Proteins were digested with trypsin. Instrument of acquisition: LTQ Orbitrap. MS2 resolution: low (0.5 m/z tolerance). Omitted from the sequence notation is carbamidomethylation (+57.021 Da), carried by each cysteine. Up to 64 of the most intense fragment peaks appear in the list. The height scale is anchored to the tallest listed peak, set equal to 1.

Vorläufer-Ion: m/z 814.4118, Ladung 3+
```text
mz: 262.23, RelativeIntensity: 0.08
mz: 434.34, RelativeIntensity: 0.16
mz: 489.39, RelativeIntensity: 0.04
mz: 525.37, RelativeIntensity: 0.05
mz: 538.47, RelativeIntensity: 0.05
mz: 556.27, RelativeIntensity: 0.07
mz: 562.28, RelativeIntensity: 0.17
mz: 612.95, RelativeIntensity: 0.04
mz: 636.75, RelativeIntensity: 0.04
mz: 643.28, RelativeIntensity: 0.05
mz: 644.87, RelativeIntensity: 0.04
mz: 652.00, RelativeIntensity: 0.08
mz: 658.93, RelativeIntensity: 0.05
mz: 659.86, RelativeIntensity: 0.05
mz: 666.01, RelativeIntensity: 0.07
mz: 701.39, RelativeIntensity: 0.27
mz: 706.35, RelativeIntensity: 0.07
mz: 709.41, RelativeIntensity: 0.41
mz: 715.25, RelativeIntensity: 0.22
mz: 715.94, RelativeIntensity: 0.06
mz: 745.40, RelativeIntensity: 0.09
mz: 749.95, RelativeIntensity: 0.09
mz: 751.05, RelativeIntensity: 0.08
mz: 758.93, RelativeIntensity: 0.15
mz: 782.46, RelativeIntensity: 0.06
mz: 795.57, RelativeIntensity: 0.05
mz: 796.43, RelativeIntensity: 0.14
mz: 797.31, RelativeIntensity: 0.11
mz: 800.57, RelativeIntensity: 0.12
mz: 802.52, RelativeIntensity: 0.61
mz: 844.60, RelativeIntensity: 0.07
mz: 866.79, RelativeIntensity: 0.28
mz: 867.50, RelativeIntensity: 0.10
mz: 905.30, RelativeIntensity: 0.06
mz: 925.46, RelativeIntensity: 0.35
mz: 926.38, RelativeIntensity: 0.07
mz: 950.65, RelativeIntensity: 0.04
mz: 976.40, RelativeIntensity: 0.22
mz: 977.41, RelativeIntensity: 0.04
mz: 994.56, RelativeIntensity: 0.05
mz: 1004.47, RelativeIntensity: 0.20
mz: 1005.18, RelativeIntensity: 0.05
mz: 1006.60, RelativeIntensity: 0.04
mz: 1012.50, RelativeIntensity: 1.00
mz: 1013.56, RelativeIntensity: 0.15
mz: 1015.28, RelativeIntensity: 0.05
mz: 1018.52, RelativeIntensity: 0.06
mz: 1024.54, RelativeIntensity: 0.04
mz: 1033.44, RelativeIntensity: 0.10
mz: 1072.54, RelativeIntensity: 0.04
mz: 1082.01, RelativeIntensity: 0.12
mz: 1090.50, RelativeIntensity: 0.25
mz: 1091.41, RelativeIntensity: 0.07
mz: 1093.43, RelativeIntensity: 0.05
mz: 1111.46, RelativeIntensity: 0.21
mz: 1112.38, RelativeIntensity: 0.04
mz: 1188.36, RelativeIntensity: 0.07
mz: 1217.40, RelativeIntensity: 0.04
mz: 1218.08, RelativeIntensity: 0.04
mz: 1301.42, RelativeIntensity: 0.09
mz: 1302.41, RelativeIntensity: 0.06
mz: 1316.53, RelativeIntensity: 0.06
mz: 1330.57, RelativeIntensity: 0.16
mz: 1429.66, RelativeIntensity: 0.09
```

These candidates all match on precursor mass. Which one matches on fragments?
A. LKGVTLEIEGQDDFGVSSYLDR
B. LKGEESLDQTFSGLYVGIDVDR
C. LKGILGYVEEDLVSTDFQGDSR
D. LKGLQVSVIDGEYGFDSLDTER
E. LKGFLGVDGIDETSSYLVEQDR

Answer: C, LKGILGYVEEDLVSTDFQGDSR. Compare the matched b and y ions: 1 for A, 1 for B, 23 for C, 6 for D and 3 for E.

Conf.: confident, 99%
Peak assignments:
y9	1012.50
y6	709.41
y8	925.46
b16++	866.79
b20++	1090.50
b13++	715.25
y10	1111.46
b18++	1004.47
y5	562.28
b12	1330.57
y4	434.34
b14++	758.93
y9 isotope	1013.56
b20-NH3++ or b20-H2O++	1082.01
b15-H2O++	800.57
b19++	1033.44
b13	1429.66
b7	745.40
b14-H2O++	749.95
y2	262.23
b12++	666.01
b8	844.60
y10++	556.27
y8 isotope	926.38
y9-H2O	994.56
y10-H2O	1093.43
b5	525.37
y11++	612.95
y18-H2O++	1006.60
y10 isotope	1112.38